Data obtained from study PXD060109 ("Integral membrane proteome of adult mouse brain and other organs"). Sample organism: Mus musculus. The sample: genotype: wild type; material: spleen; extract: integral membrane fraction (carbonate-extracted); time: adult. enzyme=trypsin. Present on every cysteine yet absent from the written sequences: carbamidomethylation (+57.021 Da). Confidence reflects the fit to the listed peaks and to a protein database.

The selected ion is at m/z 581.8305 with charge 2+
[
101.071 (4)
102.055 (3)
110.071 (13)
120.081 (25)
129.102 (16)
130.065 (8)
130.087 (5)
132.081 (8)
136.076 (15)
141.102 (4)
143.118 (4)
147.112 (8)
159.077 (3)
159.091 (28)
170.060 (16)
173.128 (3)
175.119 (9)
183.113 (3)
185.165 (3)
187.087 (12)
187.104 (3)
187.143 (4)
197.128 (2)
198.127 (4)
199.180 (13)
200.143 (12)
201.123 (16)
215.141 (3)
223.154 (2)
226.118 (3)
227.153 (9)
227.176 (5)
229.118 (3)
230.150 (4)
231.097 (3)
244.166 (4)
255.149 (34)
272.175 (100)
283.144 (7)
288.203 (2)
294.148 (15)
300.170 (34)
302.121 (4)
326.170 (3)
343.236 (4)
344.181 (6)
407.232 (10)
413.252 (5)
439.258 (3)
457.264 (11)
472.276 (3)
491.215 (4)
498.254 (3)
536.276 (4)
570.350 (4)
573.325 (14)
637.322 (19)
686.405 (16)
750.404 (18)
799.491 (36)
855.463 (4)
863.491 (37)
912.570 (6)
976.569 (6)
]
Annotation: y1 = 147.112 | y2 = 294.148 | y3 = 407.232 | y4 = 536.276 | y5 = 637.322 | y6 = 750.404 | y7 = 863.491 | y8 = 976.569 | b2 = 300.170 | b3 = 413.252 | y1-H2O = 129.102 | y1-NH3 = 130.087 | y2-CH4SO = 230.150 | y3-CH4SO = 343.236 | y4-CH4SO = 472.276 | y5-CH4SO = 573.325 | y6-CH4SO = 686.405 | y7-CH4SO = 799.491 | y8-CH4SO = 912.570 | a2 = 272.175 | internal IT-CO = 187.143 | internal IT-H2O = 197.128 | internal II-CO = 199.180 | internal IT = 215.141 | internal II = 227.176 | internal TE = 231.097 | internal ITE-H2O = 326.170 | internal ITE = 344.181 | internal IITE = 457.264 | internal TELM[Oxidation] = 491.215 | Imm-E = 102.055 | Imm-W = 159.091
Top candidate: WIIITELM[Oxidation]K - near certain
Molecular formula: C55H91N11O14S
Calculated mass: 1161.6468 Da
Matched intensity: 64%
Cleavages seen: 8 of 8
Precursor neutral mass: 1161.646 Da